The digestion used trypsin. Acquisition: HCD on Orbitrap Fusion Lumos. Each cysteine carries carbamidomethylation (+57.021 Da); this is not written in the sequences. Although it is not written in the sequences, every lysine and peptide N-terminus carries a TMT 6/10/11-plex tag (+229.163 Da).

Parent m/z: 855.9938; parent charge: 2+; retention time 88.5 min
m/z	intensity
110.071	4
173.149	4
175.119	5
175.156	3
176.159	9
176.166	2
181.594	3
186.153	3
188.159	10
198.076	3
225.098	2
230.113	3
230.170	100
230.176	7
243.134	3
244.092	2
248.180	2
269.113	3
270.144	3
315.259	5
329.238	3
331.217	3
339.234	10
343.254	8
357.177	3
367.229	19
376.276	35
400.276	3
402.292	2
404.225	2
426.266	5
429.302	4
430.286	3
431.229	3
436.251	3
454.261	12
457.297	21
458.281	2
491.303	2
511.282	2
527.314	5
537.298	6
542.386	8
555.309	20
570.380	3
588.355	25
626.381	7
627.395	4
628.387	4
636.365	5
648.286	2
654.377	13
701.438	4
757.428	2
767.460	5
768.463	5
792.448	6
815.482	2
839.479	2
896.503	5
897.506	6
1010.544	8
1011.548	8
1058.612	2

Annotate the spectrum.
376.276 → y1
491.303 → y2
588.355 → y3
701.438 → y4
815.482 → y5
367.229 → b1
454.261 → b2
555.309 → b3
654.377 → b4
767.460 → b5
896.503 → b6
1010.544 → b7
436.251 → b2-18
537.298 → b3-18
636.365 → b4-18
339.234 → a1
426.266 → a2
527.314 → a3
626.381 → a4
357.177 → int(LEN)
110.071 → H immonium
230.170 → tag ion
1011.548 → b7 isotope

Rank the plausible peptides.
1) HSTVLENLPDK	very high

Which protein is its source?
Serotransferrin (TF, P09571), residues 211 to 221 (shared; other genes: 23).

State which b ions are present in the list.
b1, b2, b3, b4, b5, b6 and b7.

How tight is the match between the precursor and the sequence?
From the calculated m/z, 855.9932, an error of +0.7 ppm follows.